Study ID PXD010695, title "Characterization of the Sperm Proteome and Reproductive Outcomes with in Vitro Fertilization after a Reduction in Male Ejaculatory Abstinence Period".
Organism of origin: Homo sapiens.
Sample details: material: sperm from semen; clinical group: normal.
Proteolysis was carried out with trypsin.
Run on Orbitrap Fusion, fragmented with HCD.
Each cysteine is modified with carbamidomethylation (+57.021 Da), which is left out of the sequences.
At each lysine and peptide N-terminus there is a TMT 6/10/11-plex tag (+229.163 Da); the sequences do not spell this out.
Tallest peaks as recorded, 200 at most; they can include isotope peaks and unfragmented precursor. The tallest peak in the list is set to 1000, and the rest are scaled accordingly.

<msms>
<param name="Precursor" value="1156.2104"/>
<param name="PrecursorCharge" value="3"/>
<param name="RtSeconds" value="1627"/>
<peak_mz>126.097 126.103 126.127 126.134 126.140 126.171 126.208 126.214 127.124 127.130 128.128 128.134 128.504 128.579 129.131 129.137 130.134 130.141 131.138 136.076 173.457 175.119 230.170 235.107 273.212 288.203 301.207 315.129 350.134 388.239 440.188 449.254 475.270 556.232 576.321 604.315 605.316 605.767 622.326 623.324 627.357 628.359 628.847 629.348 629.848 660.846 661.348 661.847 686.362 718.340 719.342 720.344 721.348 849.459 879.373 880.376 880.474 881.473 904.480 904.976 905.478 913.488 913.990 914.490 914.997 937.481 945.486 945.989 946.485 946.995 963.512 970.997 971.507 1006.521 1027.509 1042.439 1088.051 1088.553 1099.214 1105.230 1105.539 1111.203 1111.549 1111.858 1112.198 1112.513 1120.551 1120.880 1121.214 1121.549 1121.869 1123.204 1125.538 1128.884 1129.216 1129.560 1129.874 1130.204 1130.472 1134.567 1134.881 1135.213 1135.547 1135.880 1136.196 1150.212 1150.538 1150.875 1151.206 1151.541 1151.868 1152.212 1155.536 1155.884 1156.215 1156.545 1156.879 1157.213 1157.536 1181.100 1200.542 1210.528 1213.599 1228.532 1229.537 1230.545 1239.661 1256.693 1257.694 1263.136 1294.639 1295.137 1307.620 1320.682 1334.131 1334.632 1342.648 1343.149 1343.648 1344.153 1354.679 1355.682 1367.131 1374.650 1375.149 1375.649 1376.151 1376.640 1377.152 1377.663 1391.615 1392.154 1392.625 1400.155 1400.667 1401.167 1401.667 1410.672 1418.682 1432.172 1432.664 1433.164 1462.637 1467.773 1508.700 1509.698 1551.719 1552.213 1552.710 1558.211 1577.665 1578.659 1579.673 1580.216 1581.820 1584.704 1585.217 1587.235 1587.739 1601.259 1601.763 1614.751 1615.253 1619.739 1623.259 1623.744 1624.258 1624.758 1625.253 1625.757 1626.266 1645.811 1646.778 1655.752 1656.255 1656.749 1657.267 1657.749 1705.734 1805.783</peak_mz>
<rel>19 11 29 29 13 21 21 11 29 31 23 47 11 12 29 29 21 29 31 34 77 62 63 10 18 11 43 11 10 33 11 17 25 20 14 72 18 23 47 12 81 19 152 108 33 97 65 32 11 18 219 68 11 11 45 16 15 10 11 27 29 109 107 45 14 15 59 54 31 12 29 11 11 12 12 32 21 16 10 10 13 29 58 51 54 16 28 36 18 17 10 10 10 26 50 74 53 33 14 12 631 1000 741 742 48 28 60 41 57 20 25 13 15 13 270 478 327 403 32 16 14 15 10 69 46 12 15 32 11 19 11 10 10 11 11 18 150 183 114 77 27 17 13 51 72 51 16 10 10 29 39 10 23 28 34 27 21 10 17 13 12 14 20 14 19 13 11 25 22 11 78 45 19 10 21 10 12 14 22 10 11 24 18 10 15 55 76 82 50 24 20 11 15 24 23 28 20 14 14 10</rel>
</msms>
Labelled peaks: p-CH4SO+++ isotope at 1135.21, p-CH4SO+++ 3rd isotope at 1135.88, p-CH4SO+++ 2nd isotope at 1135.55, p-CH4SO+++ at 1134.88, p+++ isotope at 1156.55, p+++ 3rd isotope at 1157.21, p+++ 2nd isotope at 1156.88, p+++ at 1156.22, b5 at 719.34, y22-CH4SO++ isotope at 1343.15, y10-CH4SO++ at 628.85, y22-CH4SO++ at 1342.65, y22-CH4SO++ 2nd isotope at 1343.65, y15-CH4SO++ at 913.49, y10-CH4SO++ isotope at 629.35, y15-CH4SO++ isotope at 913.99, y10++ at 660.85, y5 at 627.36, b12 at 1577.67, y22-CH4SO++ 3rd isotope at 1344.15, b4 at 604.32, y22++ isotope at 1375.15, b9 at 1228.53, b5 isotope at 720.34, y10++ isotope at 661.35, whole tag at 230.17, y1 at 175.12, p-H2O+++ isotope at 1150.54, y15++ at 945.49, p-H2O+++ 3rd isotope at 1151.21, y15++ isotope at 945.99, y22++ at 1374.65, y22++ 2nd isotope at 1375.65, reporter ion at 128.13, b9 isotope at 1229.54, b6 at 879.37, y15-CH4SO++ 2nd isotope at 914.49, b12 isotope at 1578.66, b1 at 301.21, p-H2O+++ 2nd isotope at 1150.88, b10 at 1391.62, y23-CH4SO++ isotope at 1400.67, immonium Y at 136.08, y10-CH4SO++ 2nd isotope at 629.85, b2 at 388.24, b7 at 1042.44, y10-CH4SO at 1256.69, y10++ 2nd isotope at 661.85, y15++ 2nd isotope at 946.49, reporter ion at 127.13, reporter ion at 131.14, reporter ion at 129.14, reporter ion at 126.13, reporter ion at 129.13, reporter ion at 130.14, reporter ion at 127.12, reporter ion at 126.13, y23-CH4SO++ at 1400.16, p-H2O+++ at 1150.21, y23-CH4SO++ 2nd isotope at 1401.17, b3 at 475.27, b10 isotope at 1392.63, reporter ion at 128.13, y23-CH4SO++ 3rd isotope at 1401.67, reporter ion at 130.13, b11 at 1462.64, b12 2nd isotope at 1579.67, y5 isotope at 628.36, b4 isotope at 605.32, a1 at 273.21, y11-NH3 at 1418.68, y7++ at 449.25, y22++ 3rd isotope at 1376.15, b6 isotope at 880.38, b9-H2O at 1210.53, b26++ at 1646.78, y7-NH3 at 880.47, y15-CH4SO++ 3rd isotope at 915.00, a4 at 576.32, b13 at 1705.73, a9 at 1200.54, y23++ 2nd isotope at 1433.16, y23++ at 1432.17, y15++ 3rd isotope at 947.00, y23++ isotope at 1432.66, b9 2nd isotope at 1230.55, y8-NH3 at 1027.51, y13-NH3 at 1645.81, int ADQ at 315.13, y10-CH4SO isotope at 1257.69, y2 at 288.20, y10 at 1320.68, b5 2nd isotope at 721.35, y21++ at 1294.64, y21++ isotope at 1295.14, int YAD at 350.13, y7-NH3 isotope at 881.47
Plausible peptides:
  ASSEN[Deamidated]CYSVYADQVNIDYLM[Oxidation]NRPQNLR | 0.99
Modifications: deamidation on N5 and oxidation on M20; Molecular formula: C144[13C]4H229N40[15N]O51S2; Calculated mass: 3465.6132 Da; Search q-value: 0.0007; Source protein: A-kinase anchor protein 4 (AKAP4, Q5JQC9); Taxon: Homo sapiens; Observed mass: 3465.609 Da; Order not shown by the fragments: S8-V9, V14-D17, Y18-M20, N21-R22, P23-N25